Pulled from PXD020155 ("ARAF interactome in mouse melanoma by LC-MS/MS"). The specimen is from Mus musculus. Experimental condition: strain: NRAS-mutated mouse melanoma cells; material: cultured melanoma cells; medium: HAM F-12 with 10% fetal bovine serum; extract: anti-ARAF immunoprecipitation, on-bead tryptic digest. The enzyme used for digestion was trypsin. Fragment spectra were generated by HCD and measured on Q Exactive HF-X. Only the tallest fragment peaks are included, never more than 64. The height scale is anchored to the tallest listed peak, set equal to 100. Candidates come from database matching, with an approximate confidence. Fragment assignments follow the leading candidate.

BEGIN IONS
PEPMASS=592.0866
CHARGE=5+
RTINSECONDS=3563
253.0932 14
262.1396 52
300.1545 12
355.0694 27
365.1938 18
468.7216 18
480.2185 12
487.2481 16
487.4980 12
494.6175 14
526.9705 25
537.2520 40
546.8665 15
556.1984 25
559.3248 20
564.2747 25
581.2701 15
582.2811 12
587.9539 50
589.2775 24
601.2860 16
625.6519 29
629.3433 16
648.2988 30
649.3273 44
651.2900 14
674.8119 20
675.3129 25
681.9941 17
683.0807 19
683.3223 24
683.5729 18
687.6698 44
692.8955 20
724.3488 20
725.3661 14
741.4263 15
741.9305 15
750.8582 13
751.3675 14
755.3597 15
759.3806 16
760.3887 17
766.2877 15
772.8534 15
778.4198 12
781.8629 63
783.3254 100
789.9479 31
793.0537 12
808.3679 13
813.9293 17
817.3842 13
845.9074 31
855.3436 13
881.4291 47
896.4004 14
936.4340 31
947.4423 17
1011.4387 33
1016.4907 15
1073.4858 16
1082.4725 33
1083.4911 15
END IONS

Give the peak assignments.
253.0932: HD internal, 262.1396: y2, 300.1545: LDA internal, 365.1938: b3, 468.7216: y8^2, 480.2185: b4, 537.2520: y9^2, 564.2747: y14^3, 581.2701: b5, 587.9539: y15^3, 589.2775: b11-H2O^2, 601.2860: y10^2, 625.6519: y16^3, 649.3273: y17^3, 674.8119: y11^2, 675.3129: y11^2 iso1, 687.6698: y18^3, 724.3488: y12^2, 725.3661: y19^3, 755.3597: b14^2, 772.8534: y13-H2O^2, 781.8629: y13^2, 783.3254: b7, 845.9074: y14^2, 881.4291: y15^2, 896.4004: b8, 936.4340: y8, 1011.4387: b9, 1073.4858: y9, 1082.4725: b10

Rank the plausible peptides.
NIHDTSDLDAIAKDVFQHSQSRTDDK
Posterior probability: 99%
Alternatives: none

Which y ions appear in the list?
y2, y8, y9, y10, y11, y12, y13, y14, y15, y16, y17, y18 and y19.